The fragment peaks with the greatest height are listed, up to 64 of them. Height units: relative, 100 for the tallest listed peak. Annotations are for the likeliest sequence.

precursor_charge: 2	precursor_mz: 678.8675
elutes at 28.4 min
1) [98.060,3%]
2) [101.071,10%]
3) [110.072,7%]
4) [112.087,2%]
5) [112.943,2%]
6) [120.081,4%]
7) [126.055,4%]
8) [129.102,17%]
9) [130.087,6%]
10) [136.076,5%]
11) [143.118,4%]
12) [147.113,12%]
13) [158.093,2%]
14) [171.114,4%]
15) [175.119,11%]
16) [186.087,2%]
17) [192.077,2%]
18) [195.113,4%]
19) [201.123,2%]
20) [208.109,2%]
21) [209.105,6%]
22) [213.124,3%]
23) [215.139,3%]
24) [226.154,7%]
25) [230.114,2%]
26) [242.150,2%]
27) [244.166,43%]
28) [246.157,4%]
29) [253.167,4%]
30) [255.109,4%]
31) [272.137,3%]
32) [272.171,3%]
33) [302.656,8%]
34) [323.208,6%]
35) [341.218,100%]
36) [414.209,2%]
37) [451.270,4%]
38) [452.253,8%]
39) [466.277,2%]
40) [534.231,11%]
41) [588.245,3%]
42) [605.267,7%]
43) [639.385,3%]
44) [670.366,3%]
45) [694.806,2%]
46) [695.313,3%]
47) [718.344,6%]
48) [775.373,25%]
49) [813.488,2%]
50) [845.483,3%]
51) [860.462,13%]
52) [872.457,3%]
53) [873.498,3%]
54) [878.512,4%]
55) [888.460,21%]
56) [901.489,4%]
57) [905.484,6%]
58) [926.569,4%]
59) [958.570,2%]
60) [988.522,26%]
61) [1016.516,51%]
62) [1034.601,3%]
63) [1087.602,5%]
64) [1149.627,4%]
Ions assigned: 147.113 [y1], 244.166 [y2], 341.218 [y3], 639.385 [y6], 272.137 [b2], 534.231 [b4], 605.267 [b5], 775.373 [b7], 888.460 [b8], 1016.516 [b9], 129.102 [y1-H2O], 130.087 [y1-NH3], 226.154 [y2-H2O], 323.208 [y3-H2O], 451.270 [y4-H2O], 452.253 [y4-NH3], 255.109 [b2-NH3], 588.245 [b5-NH3], 860.462 [a8], 988.522 [a9], 143.118 [IG-CO internal], 171.114 [IG internal], 195.113 [PP internal], 242.150 [IQ internal], 101.071 [imm Q], 112.087 [imm R-NH3], 120.081 [imm F]
Sequences that fit:
- DRFDAIGIQPPK [0.99]
PTMs: none; Molecular formula: C61H97N17O18; Monoisotopic mass: 1355.7197 Da; Mass error: +0.5 ppm; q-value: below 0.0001; Protein match: 26s protease regulatory subunit 6a (EmuJ_001190500, A0A068XYP6); Precursor neutral mass: 1355.720 Da; Order not shown by the fragments: D1-R2, F3-D4

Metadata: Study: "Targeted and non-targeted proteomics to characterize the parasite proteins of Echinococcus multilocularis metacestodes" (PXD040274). The analysed material came from Echinococcus multilocularis. Recorded for this sample: material: metacestode vesicle tissue; method: nanoLC C18, Q Exactive, data-dependent label-free. For digestion, trypsin was used. Precursor fragmentation: HCD.